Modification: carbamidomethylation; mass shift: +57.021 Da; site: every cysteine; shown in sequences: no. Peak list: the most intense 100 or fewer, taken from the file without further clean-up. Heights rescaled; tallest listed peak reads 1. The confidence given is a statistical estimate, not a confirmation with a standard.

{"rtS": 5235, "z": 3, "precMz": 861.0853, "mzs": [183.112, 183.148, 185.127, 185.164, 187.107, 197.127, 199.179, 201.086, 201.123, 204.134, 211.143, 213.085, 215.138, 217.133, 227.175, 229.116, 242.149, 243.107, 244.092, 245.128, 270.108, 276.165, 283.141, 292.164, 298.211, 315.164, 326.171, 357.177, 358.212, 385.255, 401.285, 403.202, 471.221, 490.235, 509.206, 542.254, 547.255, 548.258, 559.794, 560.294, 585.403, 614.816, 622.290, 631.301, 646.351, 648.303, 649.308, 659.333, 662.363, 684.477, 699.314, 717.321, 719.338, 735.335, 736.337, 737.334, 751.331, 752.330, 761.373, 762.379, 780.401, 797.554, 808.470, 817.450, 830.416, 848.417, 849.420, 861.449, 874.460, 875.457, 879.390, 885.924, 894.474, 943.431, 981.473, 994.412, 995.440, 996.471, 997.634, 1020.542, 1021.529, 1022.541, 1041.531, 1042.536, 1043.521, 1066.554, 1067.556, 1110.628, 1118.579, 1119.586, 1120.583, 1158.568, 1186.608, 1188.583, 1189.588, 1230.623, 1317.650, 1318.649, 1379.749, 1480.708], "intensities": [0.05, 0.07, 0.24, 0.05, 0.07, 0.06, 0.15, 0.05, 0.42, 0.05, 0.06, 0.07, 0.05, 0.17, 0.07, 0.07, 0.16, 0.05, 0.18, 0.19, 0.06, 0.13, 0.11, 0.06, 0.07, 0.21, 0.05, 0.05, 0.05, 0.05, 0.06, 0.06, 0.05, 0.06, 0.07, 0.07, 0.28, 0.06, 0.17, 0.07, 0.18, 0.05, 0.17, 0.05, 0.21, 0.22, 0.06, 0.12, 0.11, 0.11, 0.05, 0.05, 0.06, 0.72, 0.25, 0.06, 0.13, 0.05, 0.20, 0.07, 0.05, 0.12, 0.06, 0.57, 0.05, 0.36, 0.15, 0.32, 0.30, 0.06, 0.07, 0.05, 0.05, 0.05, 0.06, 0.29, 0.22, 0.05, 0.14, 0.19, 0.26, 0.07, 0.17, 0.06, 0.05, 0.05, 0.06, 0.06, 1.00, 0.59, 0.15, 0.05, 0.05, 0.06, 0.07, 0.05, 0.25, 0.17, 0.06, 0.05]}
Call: DIPYTM[Oxidation]IEGADLQPFLDQLETR
Chance of being right: 90%
Modifications: oxidation on M6 | Elemental formula: C114H177N27O39S | Mass error: -3.0 ppm | Bond coverage: 9 of 21 | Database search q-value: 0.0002 | Source protein: Uncharacterized protein (PTTT1_LOCUS10395, A0A8J9S234) | Protein positions: 199-220 | Precursor neutral mass: 2580.234 Da | Residues whose order the peaks leave open: D1-I2, Y4-T5, M6-Q13, Q18-E20, T21-R22
Ions assigned: a2 at 201.123, b2 at 229.116, int(GAD) at 244.092, y2 at 276.165, y5-NH3 2+ at 315.164, b3 at 326.171, int(DLQ) at 357.177, int(PFL) at 358.212, b4-H2O at 471.221, int(PYTM[Oxidation]) at 509.206, y9 2+ at 559.794, y9 2+ M+1 at 560.294, y10-H2O 2+ at 614.816, int(PYTM[Oxidation]I) at 622.290, y5 at 646.351, int(PYTM[Oxidation]IE) at 751.331, int(PYTM[Oxidation]IE) M+1 at 752.330, y6 at 761.373, y6 M+1 at 762.379, y7 at 874.460, y7 M+1 at 875.457, y17 2+ at 996.471, y8 at 1021.529, y8 M+1 at 1022.541, y9 at 1118.579, y9 M+1 at 1119.586, y9 M+2 at 1120.583

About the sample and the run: The sample originates from Phaeodactylum tricornutum. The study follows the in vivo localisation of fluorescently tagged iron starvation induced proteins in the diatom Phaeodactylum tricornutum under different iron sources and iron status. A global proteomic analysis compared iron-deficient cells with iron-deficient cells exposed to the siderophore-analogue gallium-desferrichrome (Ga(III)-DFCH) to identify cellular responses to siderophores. Recorded for this sample: material: cells. Enzyme: trypsin. Recorded on Q Exactive Plus.